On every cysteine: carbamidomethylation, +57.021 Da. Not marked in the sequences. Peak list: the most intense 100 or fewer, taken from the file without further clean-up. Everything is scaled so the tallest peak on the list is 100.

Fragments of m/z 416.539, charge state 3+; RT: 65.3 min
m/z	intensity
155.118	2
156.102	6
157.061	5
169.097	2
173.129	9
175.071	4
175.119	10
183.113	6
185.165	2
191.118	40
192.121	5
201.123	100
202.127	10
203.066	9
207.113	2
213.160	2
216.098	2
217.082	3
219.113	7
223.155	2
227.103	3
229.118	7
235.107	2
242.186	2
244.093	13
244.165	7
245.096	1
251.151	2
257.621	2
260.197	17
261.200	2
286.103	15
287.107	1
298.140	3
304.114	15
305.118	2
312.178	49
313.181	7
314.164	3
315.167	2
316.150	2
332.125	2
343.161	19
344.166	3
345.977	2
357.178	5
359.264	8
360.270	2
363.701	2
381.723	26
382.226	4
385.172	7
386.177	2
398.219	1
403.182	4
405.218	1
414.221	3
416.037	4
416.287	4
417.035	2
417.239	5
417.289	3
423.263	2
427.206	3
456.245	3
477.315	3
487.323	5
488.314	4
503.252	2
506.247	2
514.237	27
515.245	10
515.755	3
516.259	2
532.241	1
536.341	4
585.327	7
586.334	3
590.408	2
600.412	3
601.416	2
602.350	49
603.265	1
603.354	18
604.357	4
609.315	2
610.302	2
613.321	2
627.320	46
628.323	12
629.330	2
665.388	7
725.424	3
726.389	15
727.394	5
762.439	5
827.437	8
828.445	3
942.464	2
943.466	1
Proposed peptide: AFSDTVLSDHR 99%
Explained intensity: 39% | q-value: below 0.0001 | Measured neutral mass: 1246.595 Da | Residues the ladder does not order: A1-F2
Ion assignments: 175.119 y1, 191.118 a2, 192.121 a2+i, 219.113 b2, 257.621 y4^2, 286.103 int SDT-H2O, 287.107 int SDT-H2O+i, 298.140 int DTV-H2O, 304.114 int SDT, 305.118 int SDT+i, 312.178 y2, 313.181 y2+i, 314.164 y5^2, 316.150 int DTV, 363.701 y6^2, 403.182 int SDTV, 405.218 y7-H2O^2, 414.221 y7^2, 427.206 y3, 506.247 y9-H2O^2, 514.237 y4, 609.315 y5-H2O, 627.320 y5, 628.323 y5+i, 629.330 y5+2i, 726.389 y6, 727.394 y6+i, 827.437 y7, 828.445 y7+i, 942.464 y8, 943.466 y8+i

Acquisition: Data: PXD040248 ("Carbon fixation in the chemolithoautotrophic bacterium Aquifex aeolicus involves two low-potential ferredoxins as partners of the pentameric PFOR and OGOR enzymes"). Sample from Aquifex aeolicus. Sample conditions: strain: VF5; material: cells; medium: SME mineral medium with thiosulfate under H2/CO2; time: late exponential phase; extract: total protein extract (5% SDS), S-Trap digestion. The sample was digested using trypsin. Mass spectrometer Q Exactive, fragmentation HCD.